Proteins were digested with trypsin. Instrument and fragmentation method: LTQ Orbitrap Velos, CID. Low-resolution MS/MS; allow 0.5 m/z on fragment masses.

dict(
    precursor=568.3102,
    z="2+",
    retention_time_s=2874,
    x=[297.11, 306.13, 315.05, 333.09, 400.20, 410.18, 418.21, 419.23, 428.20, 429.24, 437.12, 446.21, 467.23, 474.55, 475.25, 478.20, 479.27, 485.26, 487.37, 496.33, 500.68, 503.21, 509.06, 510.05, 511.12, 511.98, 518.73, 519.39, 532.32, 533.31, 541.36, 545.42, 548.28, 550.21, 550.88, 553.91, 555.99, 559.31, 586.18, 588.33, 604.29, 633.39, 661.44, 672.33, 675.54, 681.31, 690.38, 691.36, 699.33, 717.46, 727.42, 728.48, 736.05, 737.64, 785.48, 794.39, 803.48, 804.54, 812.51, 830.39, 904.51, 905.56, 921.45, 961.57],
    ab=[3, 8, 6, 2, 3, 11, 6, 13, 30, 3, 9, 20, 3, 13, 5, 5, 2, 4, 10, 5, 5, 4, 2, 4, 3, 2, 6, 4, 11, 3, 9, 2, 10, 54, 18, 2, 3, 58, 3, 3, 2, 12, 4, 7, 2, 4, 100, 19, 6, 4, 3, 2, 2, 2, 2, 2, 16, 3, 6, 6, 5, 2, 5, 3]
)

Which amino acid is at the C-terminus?
That is arginine (R).

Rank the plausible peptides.
SGSTIGTLLMR (99%)

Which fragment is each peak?
306.13: y2
419.23: y3
532.32: y4
633.39: y5
690.38: y6
803.48: y7
904.51: y8
333.09: b4
446.21: b5
503.21: b6
604.29: b7
717.46: b8
830.39: b9
961.57: b10
672.33: y6-H2O
785.48: y7-H2O
487.37: y9-H2O++
315.05: b4-H2O
428.20: b5-H2O
485.26: b6-H2O
586.18: b7-H2O
699.33: b8-H2O
812.51: b9-H2O
418.21: a5
475.25: a6
559.31: parent-H2O++
429.24: b5-H2O isotope
533.31: y4 isotope
691.36: y6 isotope
804.54: y7 isotope
905.56: y8 isotope

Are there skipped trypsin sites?
Missed sites: 0.